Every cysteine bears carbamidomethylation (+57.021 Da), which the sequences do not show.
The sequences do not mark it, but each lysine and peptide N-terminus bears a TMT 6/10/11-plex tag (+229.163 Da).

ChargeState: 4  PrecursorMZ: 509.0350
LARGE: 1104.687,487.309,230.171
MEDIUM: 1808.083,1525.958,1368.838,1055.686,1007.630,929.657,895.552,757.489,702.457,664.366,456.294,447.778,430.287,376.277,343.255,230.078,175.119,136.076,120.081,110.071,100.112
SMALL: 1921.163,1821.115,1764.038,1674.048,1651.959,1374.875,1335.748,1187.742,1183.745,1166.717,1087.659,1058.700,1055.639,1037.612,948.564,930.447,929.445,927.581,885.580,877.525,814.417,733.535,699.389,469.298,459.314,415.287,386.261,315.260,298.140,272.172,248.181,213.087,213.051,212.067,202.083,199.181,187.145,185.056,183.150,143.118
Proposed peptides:
  LSGPDDDPLHKQPR | 99%
Calculated monoisotopic mass: 2032.1107 Da; Mass error: +0.1 ppm; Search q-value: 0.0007; From protein: Dipeptidyl peptidase 9 (DPP9, Q86TI2); Order taken from the database: P4-D5, K11-Q12
Fragment matches: y7 1104.687, whole tag 230.171, b3 487.309, y6 1007.630, Imm-H 110.071, y5^2+ 447.778, b2 430.287, y1 175.119, b1 343.255, y4 757.489, b5 699.389, b6 814.417, a1 315.260, b3-18 469.298, y5-17 877.525, a3 459.314, b7 929.445, y7-17 1087.659, y2 272.172

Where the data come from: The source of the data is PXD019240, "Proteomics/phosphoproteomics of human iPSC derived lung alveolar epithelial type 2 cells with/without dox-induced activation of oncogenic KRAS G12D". The sample material stems from Homo sapiens. Conditions of this sample: strain: iPSC line with NKX2-1 GFP and SFTPC tdTomato reporters; material: iPSC-derived alveolar epithelial type 2 cells; genotype: doxycycline-inducible KRAS G12D in AAVS1; extract: whole proteome; tmt mix: doxycycline vs vehicle. Peptides were produced with trypsin as the protease. Instrument: Q Exactive HF-X. Fragment peaks have been charge-reduced to 1+ wherever their charge could be determined.